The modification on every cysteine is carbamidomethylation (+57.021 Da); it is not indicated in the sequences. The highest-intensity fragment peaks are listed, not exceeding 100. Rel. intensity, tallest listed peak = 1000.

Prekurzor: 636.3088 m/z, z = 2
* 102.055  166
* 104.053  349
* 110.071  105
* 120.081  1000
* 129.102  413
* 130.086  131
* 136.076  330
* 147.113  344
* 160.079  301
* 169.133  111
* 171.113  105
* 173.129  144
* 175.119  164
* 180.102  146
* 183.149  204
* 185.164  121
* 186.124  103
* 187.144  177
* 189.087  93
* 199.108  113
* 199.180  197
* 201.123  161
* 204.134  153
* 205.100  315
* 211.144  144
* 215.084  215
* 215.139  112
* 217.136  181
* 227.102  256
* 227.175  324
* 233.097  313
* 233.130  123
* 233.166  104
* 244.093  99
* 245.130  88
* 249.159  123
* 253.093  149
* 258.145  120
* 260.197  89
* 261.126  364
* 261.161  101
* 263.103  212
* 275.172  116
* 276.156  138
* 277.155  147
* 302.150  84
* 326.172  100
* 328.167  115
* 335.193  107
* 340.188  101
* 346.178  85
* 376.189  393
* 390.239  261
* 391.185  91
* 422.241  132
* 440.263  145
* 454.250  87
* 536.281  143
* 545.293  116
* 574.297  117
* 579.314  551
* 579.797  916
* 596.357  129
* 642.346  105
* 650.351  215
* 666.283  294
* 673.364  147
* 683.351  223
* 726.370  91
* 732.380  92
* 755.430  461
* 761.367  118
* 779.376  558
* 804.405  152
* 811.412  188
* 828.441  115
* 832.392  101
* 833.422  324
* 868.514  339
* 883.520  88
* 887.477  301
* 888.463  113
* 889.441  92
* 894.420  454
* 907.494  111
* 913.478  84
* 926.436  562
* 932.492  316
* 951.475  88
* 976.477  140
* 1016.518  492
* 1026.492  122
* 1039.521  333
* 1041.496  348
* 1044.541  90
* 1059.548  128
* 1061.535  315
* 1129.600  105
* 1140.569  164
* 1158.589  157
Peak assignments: immonium M at 104.053; immonium F at 120.081; y1-H2O at 129.102; y1-NH3 at 130.086; y1 at 147.113; y2-H2O at 186.124; y2 at 204.134; a2 at 205.100; b2-H2O at 215.084; b2 at 233.097; y3-NH3 at 258.145; y3 at 275.172; b3-H2O at 328.167; b3 at 346.178; y4 at 422.241; y5 at 536.281; y6 at 683.351; y7 at 811.412; y8 at 926.436; y9 at 1039.521; y10 at 1140.569
Putative peptide: MTIDQFNFAGK, probability 0.99
Modifications: none
Molecular formula: C57H86N14O17S
Error: +1.1 ppm
Explained intensity: 27%
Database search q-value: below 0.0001
Source protein: Phosphoglycerate kinase (pgk, A0A412Y6J1)
Precursor neutral mass: 1270.603 Da
Apparently also in the isolation window: LPEVTDLIDEK (2+), giving b2 at 211.144; y2 at 276.156; b3 at 340.188; y3 at 391.185; y6 at 732.380; y7 at 833.422; y8 at 932.492; y9 at 1061.535; y10 at 1158.589

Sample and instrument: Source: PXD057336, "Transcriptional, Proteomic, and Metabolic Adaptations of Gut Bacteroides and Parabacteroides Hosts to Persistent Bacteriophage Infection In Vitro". Protease: trypsin. Spectra were recorded on Orbitrap Exploris 480 using HCD fragmentation.